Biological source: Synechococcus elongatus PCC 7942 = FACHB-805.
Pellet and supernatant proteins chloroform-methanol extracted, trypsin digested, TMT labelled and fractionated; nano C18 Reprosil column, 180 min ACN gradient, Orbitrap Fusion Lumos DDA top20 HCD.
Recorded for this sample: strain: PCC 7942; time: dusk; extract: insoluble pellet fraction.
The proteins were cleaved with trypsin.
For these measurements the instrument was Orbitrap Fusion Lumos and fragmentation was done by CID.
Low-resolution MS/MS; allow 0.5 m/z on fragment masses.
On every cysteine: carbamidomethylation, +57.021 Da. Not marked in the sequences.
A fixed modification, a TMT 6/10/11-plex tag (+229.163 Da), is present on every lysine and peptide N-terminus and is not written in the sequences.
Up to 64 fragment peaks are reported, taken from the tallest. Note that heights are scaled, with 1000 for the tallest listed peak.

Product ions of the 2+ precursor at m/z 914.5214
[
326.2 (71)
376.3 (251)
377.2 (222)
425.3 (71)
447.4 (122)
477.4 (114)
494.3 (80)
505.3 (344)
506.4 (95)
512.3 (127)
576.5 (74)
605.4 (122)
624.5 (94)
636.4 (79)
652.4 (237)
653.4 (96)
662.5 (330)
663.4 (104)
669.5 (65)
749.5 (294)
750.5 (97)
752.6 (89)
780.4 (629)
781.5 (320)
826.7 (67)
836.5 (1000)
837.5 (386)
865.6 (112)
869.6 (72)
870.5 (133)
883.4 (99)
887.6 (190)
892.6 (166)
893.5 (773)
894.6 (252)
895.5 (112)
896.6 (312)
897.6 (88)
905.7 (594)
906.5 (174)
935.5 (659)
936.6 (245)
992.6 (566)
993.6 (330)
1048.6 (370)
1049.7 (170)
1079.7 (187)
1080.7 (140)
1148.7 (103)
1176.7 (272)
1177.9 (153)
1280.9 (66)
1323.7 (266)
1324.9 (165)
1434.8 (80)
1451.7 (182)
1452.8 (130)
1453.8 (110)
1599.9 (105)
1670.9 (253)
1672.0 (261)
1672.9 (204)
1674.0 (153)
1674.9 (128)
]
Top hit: FQFQIVSSGGTAK
Assignment confidence: high, 99%
PTMs: only the fixed ones | Molecular formula: C78[13C]8H136N18[15N]2O23 | Monoisotopic mass: 1827.0296 Da | Bonds covered: 11 of 12 | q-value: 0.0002 | Precursor neutral mass: 1827.028 Da | Stretches of unproven order: S8-G9
Fragment matches:
- y7, 836.5
- b5, 893.5
- y8, 935.5
- b4, 780.4
- parent-H2O++, 905.7
- b6, 992.6
- y7 isotope, 837.5
- y9, 1048.6
- b2, 505.3
- y5 or y11++, 662.5
- b6 isotope, 993.6
- b4 isotope, 781.5
- y6, 749.5
- y10, 1176.7
- y11, 1323.7
- b5 isotope, 894.6
- y1, 376.3
- y8 isotope, 936.6
- b3, 652.4
- b1, 377.2
- b7, 1079.7
- y12, 1451.7
- y9 isotope, 1049.7
- y11 isotope, 1324.9
- y10 isotope, 1177.9
- b7 isotope, 1080.7
- b12, 1452.8
- y2, 447.4
- y4, 605.4
- a2, 477.4
- a5, 865.6
- b12 isotope, 1453.8
- b8-H2O, 1148.7
- y6 isotope, 750.5
- b3 isotope, 653.4
- b2 isotope, 506.4
- a3, 624.5
- b10, 1280.9